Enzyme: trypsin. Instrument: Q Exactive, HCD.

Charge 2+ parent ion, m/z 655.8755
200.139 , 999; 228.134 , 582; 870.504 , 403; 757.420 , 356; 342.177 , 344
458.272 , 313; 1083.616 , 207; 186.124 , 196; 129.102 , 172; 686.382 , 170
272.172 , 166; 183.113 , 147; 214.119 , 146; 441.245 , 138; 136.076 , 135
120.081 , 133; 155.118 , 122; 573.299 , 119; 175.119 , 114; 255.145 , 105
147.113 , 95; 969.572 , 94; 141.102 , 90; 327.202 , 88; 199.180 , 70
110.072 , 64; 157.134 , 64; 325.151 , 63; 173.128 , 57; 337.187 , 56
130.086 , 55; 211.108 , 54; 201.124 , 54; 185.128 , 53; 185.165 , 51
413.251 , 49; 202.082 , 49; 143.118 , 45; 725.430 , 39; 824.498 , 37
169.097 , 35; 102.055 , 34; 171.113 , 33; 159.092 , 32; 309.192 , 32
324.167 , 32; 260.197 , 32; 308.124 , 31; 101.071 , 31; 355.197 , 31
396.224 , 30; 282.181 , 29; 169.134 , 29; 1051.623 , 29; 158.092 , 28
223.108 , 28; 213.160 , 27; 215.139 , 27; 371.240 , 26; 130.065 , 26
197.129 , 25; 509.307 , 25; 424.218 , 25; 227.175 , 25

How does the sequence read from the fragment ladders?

The precursor sits at m/z 655.8755 with charge 2+, so the neutral mass is 1309.736 Da.

Stepping through the y ions from the C-terminus, beginning from water plus a proton (19.018):
y1 175.119: +156.101 = R
y2 272.172: +97.053 = P
y3 371.240: +99.068 = V
y4 458.272: +87.032 = S
y5 573.299: +115.027 = D
y6 686.382: +113.083 = L/I
y7 757.420: +71.038 = A
y8 870.504: +113.084 = L/I
y9 969.572: +99.068 = V
y10 1083.616: +114.044 = N
Difference between MH+ and the last y ion: 227.13 = tentatively A + R, or L/I + N, or Q + V, order unknown

Starting from a proton (1.007), the b series reads from the N-terminus:
b2 228.134: +227.127 = tentatively A + R, or L/I + N, or Q + V, order unknown
b3 342.177: +114.043 = N
b4 441.245: +99.068 = V

The steps fix [gap 227.127]NVLALDSVPR, where a mass stands for residues that they leave open. Any L could be I.

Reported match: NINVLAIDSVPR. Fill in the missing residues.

NI accounts for the 227.127 gap (calc. 227.127).
The peptide's calculated mass is 1309.735 Da.

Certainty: 0.99
Fragment annotation: 175.119 is y1, 272.172 is y2, 371.240 is y3, 458.272 is y4, 573.299 is y5, 686.382 is y6, 757.420 is y7, 870.504 is y8, 969.572 is y9, 1083.616 is y10, 228.134 is b2, 342.177 is b3, 441.245 is b4, 158.092 is y1-NH3, 255.145 is y2-NH3, 211.108 is b2-NH3, 324.167 is b3-H2O, 325.151 is b3-NH3, 424.218 is b4-NH3, 200.139 is a2, 413.251 is a4, 157.134 is internal LA-CO, 169.134 is internal VP-CO, 185.128 is internal LA, 185.165 is internal VL-CO, 186.124 is internal NV-CO, 197.129 is internal VP, 213.160 is internal VL, 214.119 is internal NV, 327.202 is internal INV